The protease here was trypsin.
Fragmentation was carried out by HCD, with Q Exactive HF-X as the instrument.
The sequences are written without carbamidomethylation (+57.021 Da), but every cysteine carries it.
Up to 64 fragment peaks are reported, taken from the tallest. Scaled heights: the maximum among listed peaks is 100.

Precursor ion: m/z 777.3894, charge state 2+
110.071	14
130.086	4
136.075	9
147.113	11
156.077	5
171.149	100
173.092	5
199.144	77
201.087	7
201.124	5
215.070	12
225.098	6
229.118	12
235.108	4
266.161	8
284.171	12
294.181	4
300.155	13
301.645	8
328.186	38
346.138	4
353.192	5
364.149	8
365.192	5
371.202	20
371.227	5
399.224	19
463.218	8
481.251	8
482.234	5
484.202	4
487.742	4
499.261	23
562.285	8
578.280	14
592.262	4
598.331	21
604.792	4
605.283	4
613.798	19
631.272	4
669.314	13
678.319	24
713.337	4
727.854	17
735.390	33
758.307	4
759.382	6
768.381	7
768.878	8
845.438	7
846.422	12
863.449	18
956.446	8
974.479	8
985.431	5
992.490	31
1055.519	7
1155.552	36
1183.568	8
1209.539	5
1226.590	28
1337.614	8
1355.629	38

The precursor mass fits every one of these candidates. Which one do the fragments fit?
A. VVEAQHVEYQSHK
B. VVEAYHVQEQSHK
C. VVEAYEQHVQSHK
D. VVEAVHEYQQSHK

C fits best. The matched b and y ions number 16 for A, 18 for B, 22 for C and 16 for D.

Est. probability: 99%
Peak labels: 147.113 = y_1 +K, 284.171 = y_2 +H, 371.202 = y_3 +S, 499.261 = y_4 +Q, 598.331 = y_5 +V, 735.390 = y_6 +H, 863.449 = y_7 +Q, 992.490 = y_8 +E, 1155.552 = y_9 +Y, 578.280 = y_9^2, 1226.590 = y_10 +A, 613.798 = y_10^2, 1355.629 = y_11 +E, 678.319 = y_11^2, 727.854 = y_12^2 +V, 199.144 = b_2 +VV, 328.186 = b_3 +E, 399.224 = b_4 +A, 562.285 = b_5 +Y, 956.446 = b_8 +EQH, 1055.519 = b_9 +V, 1183.568 = b_10 +Q, 130.086 = y_1-NH3, 266.161 = y_2-H2O, 353.192 = y_3-H2O, 481.251 = y_4-H2O, 482.234 = y_4-NH3, 845.438 = y_7-H2O, 846.422 = y_7-NH3, 974.479 = y_8-H2O, 487.742 = y_8-H2O^2, 604.792 = y_10-H2O^2, 605.283 = y_10-NH3^2, 1337.614 = y_11-H2O, 669.314 = y_11-H2O^2, 171.149 = a_2, 371.227 = a_4, 768.381 = parent-H2O^2, 768.878 = parent-NH3^2, 173.092 = int. EA-CO, 201.087 = int. EA, 201.124 = int. VE-CO, 225.098 = int. SH, 229.118 = int. VE, 235.108 = int. AY, 300.155 = int. VEA, 346.138 = int. EAY-H2O, 364.149 = int. EAY, 365.192 = int. QHV, 463.218 = int. VEAY, 110.071 = Imm-H, 136.075 = Imm-Y